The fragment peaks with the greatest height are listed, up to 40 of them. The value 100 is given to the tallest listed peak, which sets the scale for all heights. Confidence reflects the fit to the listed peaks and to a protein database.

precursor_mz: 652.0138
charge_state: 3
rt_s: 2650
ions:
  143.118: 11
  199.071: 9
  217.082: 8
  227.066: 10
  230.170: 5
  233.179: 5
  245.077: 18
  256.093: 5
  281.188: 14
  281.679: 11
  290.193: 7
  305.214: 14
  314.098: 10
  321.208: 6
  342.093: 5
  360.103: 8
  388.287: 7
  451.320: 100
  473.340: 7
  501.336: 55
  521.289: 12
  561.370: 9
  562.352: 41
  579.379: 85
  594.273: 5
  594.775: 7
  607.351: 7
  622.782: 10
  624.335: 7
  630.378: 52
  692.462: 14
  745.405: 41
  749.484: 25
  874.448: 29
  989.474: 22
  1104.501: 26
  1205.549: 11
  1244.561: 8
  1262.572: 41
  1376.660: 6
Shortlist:
#1 (tmtpro)-PVEDEDDTGLQK(tmtpro) (secure)
Calculated monoisotopic mass: 1953.0188 Da
Error: +0.4 ppm
Intensity explained: 85%
Cleavages seen: 10 of 11
Protein: Protocadherin 1 (Pcdh1, F7BJK1)
Residues the ladder does not order: P1-V2
Ion assignments: {"y1": 451.32, "y2": 579.38, "b2": 501.34, "b3": 630.38, "y2-NH3": 562.35, "b9": 1262.57, "b4": 745.41, "b5": 874.45, "b7": 1104.50, "y4": 749.48, "b6": 989.47, "internal ED": 245.08, "y3": 692.46, "whole tag": 305.21, "y2-NH3 2+": 281.68, "b8": 1205.55, "internal ED-H2O": 227.07, "y2-H2O": 561.37, "internal DT-H2O": 199.07, "internal DT": 217.08, "b9-H2O": 1244.56, "internal DED": 360.10, "a2": 473.34, "y2 2+": 290.19, "internal DED-H2O": 342.09}

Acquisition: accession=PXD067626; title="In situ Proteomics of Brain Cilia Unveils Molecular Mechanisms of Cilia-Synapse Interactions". Sample source (organism): Mus musculus. Proximity biotinylation with an Arl13b-TurboID knock-in mouse was used to map the proteome of primary cilia in brain and compare it with kidney cilia. Streptavidin-enriched biotinylated proteins from TurboID and control tissues were quantified by multiplexed TMTpro proteomics after high-pH fractionation. Recorded for this sample: extract: streptavidin-enriched biotinylated proteins; fraction: fraction 2. Protein cleavage by trypsin. Fragmentation by HCD.